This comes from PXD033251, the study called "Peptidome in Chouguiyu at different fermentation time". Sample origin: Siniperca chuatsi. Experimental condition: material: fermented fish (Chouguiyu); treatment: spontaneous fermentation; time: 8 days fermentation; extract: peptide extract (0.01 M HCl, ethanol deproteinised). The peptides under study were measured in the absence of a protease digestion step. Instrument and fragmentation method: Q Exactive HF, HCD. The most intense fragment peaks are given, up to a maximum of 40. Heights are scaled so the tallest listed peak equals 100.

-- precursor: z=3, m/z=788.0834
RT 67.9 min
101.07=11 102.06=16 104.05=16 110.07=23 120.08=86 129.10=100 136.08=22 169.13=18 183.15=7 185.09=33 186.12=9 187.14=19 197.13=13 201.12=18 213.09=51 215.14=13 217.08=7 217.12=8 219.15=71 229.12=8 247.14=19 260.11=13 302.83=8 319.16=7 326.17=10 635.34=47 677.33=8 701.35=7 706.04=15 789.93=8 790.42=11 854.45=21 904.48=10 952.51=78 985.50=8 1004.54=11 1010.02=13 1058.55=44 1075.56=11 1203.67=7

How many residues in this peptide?
21 residues in total.

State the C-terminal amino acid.
The residue is lysine (K).

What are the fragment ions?
319.16 [y3], 677.33 [y6], 1004.54 [y9], 1203.67 [y11], 789.93 [y14²⁺], 854.45 [y15²⁺], 952.51 [y17²⁺], 1010.02 [y18²⁺], 1058.55 [y19²⁺], 706.04 [y19³⁺], 247.14 [b2], 129.10 [y1-H2O], 219.15 [a2], 169.13 [internal VP-CO], 185.09 [internal PD-CO], 187.14 [internal TI-CO], 197.13 [internal VP], 201.12 [internal IS], 213.09 [internal PD], 215.14 [internal TI], 229.12 [internal VE], 326.17 [internal PVE], 701.35 [internal PVEEFV], 102.06 [E immonium], 120.08 [F immonium]

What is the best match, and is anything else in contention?
FVPDPVEEFVKATIISRDGDK
How sure: 99%
Competing matches: none found